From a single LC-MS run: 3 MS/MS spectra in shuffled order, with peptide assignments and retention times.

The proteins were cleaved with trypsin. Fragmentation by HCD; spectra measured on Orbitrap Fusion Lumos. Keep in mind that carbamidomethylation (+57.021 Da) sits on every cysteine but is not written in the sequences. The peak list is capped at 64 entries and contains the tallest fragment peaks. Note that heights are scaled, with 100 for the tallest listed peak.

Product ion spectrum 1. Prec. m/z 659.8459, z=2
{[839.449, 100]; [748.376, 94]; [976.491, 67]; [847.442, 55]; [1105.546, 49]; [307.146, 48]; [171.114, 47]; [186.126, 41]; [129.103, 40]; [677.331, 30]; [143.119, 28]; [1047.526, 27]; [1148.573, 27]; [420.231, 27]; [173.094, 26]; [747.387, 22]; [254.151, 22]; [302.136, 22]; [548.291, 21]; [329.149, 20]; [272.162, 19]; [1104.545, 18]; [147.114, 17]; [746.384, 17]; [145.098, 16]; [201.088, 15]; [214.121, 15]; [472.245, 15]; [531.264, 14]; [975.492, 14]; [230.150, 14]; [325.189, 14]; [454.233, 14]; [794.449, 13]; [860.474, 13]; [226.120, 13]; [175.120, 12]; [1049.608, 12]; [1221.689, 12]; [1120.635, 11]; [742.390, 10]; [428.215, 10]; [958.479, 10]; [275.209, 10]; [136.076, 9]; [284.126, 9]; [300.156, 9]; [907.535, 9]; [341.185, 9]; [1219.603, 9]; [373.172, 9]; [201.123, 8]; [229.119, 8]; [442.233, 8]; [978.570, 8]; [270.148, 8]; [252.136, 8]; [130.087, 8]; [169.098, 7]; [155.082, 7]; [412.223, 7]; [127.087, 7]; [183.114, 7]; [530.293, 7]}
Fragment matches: 147.114 -> y1 | 307.146 -> y2 | 420.231 -> y3 | 548.291 -> y4 | 677.331 -> y5 | 748.376 -> y6 | 847.442 -> y7 | 976.491 -> y8 | 1047.526 -> y9 | 1148.573 -> y10 | 1219.603 -> y11 | 171.114 -> b2 | 272.162 -> b3 | 472.245 -> b5 | 129.103 -> y1-H2O | 130.087 -> y1-NH3 | 531.264 -> y4-NH3 | 958.479 -> y8-H2O | 254.151 -> b3-H2O | 325.189 -> b4-H2O | 454.233 -> b5-H2O | 143.119 -> a2 | 145.098 -> int(AT-CO) | 155.082 -> int(AT-H2O) | 173.094 -> int(AT) | 201.088 -> int(AE) | 201.123 -> int(EV-CO) | 229.119 -> int(EV) | 284.126 -> int(TAE-H2O) | 300.156 -> int(AEV) | 302.136 -> int(TAE) | 329.149 -> int(AQ(deam)Q) | 373.172 -> int(ATAE) | 428.215 -> int(VAQ(deam)Q) | 442.233 -> int(AQ(deam)QI)
Top candidate: VATAEVAQ(deam)QICK (98%)
Recorded at 46.3 min

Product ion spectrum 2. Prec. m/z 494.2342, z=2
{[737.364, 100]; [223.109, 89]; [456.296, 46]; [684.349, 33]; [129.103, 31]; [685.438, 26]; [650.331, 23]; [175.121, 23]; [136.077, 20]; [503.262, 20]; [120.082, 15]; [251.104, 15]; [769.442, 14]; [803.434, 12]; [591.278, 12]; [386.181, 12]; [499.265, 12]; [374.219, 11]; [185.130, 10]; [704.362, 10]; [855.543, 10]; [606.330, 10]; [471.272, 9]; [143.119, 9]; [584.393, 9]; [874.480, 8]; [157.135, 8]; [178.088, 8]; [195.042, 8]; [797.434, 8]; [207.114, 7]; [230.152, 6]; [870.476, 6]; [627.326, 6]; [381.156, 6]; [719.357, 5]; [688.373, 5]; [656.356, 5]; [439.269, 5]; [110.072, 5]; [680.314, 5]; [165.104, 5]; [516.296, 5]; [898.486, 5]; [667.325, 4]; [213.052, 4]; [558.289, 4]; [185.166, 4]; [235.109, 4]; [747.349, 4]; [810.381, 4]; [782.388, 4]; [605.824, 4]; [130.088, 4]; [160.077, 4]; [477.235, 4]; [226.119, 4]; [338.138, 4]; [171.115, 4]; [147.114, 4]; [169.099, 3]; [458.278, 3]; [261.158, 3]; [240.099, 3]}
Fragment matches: 175.121 -> y1 | 374.219 -> y3 | 503.262 -> y4 | 650.331 -> y5 | 737.364 -> y6 | 251.104 -> b2 | 338.138 -> b3 | 719.357 -> y6-H2O | 223.109 -> a2 | 207.114 -> int(SF-CO) | 235.109 -> int(SF) | 120.082 -> Imm-F | 136.077 -> Imm-Y
Top candidate: SYSFQ(deam)QAR (95%)
Recorded at 36.5 min

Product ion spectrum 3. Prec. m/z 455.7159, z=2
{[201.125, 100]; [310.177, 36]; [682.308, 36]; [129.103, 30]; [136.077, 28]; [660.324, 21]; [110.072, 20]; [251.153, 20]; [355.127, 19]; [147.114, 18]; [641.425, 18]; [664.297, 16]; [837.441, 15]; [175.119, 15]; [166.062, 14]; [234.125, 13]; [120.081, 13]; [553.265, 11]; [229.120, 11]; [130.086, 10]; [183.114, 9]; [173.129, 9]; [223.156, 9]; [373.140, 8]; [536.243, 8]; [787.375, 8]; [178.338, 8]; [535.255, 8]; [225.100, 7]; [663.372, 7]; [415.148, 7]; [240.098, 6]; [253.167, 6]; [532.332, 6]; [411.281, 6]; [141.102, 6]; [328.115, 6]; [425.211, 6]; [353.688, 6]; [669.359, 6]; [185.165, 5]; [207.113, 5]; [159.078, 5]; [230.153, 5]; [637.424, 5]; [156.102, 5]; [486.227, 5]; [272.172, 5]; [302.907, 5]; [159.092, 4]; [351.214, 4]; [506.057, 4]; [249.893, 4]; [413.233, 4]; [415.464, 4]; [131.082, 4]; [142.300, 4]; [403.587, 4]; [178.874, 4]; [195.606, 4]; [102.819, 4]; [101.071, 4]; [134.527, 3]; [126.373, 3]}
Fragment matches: 147.114 -> y1 | 310.177 -> y2 | 425.211 -> y3 | 553.265 -> y4 | 682.308 -> y5 | 229.120 -> b2 | 486.227 -> b4 | 129.103 -> y1-H2O | 130.086 -> y1-NH3 | 535.255 -> y4-H2O | 536.243 -> y4-NH3 | 664.297 -> y5-H2O | 201.125 -> a2 | 355.127 -> int(EQN(deam)-H2O) | 373.140 -> int(EQN(deam)) | 101.071 -> Imm-Q | 136.077 -> Imm-Y
Top candidate: DLEQN(deam)YK (98%)
Recorded at 30.9 min